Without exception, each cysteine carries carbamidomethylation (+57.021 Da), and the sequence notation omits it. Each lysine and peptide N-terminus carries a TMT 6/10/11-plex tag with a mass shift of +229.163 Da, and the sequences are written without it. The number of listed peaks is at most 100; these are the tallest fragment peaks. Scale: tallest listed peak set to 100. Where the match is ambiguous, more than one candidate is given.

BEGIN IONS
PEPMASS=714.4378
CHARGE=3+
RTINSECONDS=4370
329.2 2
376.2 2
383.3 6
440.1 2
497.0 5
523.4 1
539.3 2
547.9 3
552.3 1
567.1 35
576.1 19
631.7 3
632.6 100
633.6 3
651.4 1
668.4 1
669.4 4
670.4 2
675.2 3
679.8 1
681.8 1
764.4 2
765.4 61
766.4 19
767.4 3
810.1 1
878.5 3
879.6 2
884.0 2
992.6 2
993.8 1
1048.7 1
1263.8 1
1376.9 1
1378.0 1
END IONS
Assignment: VPGSVPLITGLIPEYK
Probability correct: 99%
Alternatives: none
Modifications: only the fixed ones
Molecular formula: C96[13C]8H171N19[15N]2O26
Cleavages seen: 11 of 15
Source protein: Plastid light harvesting protein (PECAL_6P09510, A0A8J2X4R3)
Precursor neutral mass: 2140.292 Da
Fragment annotation: {"632.6": "b11(2+)", "765.4": "y4", "567.1": "b10-H2O(2+)", "576.1": "b10(2+)", "383.3": "y4(2+)", "497.0": "b8(2+)", "669.4": "b5", "878.5": "y5", "631.7": "y9(2+)", "539.3": "y2", "879.6": "b7", "376.2": "y1", "992.6": "b8", "670.4": "b5+i", "329.2": "b1", "1048.7": "y7", "1376.9": "b12", "1263.8": "b11", "668.4": "y3", "1378.0": "b12+i"}

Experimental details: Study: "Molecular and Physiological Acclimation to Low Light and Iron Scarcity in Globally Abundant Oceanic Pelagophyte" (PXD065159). The sample material stems from Pelagomonas calceolata. The study examines how the marine pelagophyte Pelagomonas calceolata acclimates to combined iron and light limitation. Cultures grown at high or low light and iron replete, deplete, or iron-resupplied were sampled at day and night for TMT-labelled proteomics, pooled into five TMT 10-plex sets with internal reference channels and fractionated by high-pH chromatography. Cell pellets lysed, proteins reduced, alkylated, trypsin digested, C18 desalted, TMT10plex labelled with pooled reference channels, five sets fractionated by high-pH C18 and analysed on an LTQ Orbitrap Velos. Recorded for this sample: strain: CCMP1756; material: cells; medium: Aquil synthetic seawater; mixed conditions: iron replete, deplete and resupply at high and low light, day and night, plus pooled reference; fraction: 10. Protease used: trypsin. The spectra come from LTQ Orbitrap Velos, and fragmentation was by CID. Fragments were measured at unit resolution, so match them within 0.5 m/z.